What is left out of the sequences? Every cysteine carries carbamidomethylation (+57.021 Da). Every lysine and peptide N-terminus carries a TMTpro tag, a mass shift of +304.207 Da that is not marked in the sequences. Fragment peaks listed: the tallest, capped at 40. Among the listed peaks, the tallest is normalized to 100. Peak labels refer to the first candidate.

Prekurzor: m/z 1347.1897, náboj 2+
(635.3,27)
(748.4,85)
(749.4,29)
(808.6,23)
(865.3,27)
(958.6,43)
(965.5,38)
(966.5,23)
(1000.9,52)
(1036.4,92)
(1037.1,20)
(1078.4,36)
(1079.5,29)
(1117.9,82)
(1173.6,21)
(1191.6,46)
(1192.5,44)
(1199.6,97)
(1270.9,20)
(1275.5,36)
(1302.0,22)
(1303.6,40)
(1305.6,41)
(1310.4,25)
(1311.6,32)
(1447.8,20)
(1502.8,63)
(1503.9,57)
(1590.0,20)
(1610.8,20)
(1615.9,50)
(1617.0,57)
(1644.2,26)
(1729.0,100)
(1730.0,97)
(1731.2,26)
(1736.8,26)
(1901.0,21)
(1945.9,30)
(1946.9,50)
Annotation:
965.5: y8+
1078.4: y9+
1191.6: y10+
1945.9: y17+
635.3: b3+
748.4: b4+
958.6: b6+
1173.6: b8+
1502.8: b11+
1615.9: b12+
1729.0: b13+
1901.0: b15+
749.4: b4+ isotope
966.5: y8+ isotope
1079.5: y9+ isotope
1192.5: y10+ isotope
1503.9: b11+ isotope
1617.0: b12+ isotope
1730.0: b13+ isotope
Peptide matches:
* CGILPISQESLLLGDVAYYDY: highly likely, 90%
Modified residues: only the fixed ones; Monoisotopic mass: 2692.3631 Da; Error: +0.7 ppm; Matched intensity: 53%; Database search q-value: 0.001; From protein: Gamma-adducin (ADD3, Q9UEY8); Taxon: Homo sapiens; Observed mass: 2692.365 Da; Specificity: one end was not made by the enzyme; Order taken from the database: C1-I3, P5-I6, S7-Q8, E9-L11, G14-D15, V16-Y21

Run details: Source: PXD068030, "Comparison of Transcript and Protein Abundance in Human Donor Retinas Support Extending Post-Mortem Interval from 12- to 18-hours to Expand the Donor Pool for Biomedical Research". Species of origin: Homo sapiens. Sample conditions: material: retina (macular punch inferior to fovea); mixed in multiplex: post-mortem interval 12 h and 18 h, 7 donors; fraction: high pH fraction 27% acetonitrile. The sample was digested using trypsin. The fragmentation method was CID, and the measurements were made on Orbitrap Eclipse. MS2 resolution: low (0.5 m/z tolerance).